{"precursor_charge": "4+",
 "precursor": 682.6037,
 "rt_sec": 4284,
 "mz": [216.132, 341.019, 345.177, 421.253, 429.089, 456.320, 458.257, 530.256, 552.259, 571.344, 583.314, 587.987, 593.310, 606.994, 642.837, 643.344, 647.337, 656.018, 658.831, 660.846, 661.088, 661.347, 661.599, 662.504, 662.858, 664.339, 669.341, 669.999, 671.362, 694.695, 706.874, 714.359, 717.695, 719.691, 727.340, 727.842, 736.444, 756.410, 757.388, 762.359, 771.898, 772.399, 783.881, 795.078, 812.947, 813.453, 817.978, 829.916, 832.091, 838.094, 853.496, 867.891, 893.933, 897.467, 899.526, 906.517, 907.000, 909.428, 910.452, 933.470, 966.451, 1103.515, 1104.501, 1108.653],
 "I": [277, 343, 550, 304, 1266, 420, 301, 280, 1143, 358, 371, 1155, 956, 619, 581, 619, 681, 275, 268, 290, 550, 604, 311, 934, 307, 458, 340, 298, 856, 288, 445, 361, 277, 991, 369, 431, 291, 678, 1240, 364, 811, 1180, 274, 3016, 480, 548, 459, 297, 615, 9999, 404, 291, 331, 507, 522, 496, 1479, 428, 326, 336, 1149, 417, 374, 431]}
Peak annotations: y6 = 647.34, y7 = 762.36, y8 = 909.43, y9 = 966.45, y10 = 1103.52, y10^2+ = 552.26, y14^2+ = 771.90, y16^2+ = 893.93, y19^3+ = 719.69, y20^3+ = 757.39, y21^3+ = 795.08, y22^3+ = 838.09, y23^4+ = 660.85, b2 = 216.13, b3 = 345.18, b4 = 458.26, b5 = 571.34, b10^2+ = 593.31, b11^2+ = 642.84, b12^2+ = 706.87, b13^2+ = 756.41, b14^2+ = 812.95, b15^3+ = 587.99, b16^3+ = 606.99, b17^3+ = 656.02, b11^2+ M+1 = 643.34, y14^2+ M+1 = 772.40, b14^2+ M+1 = 813.45
Interpretation: SKELLVRDEDVQVLHGFDSVENAK 99%
Modified residues: none
Calculated mass: 2726.3875 Da
Bond coverage: 15 of 23
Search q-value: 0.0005

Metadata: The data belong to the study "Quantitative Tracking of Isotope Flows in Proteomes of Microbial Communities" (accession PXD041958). Recorded for this sample: organism: acid mine drainage microbial community; material: biofilm; time: time point 0; setting: laboratory bioreactor, 40 °C, aerobic. The peptides result from digestion with trypsin. Data were collected with CID fragmentation on LTQ Orbitrap Velos.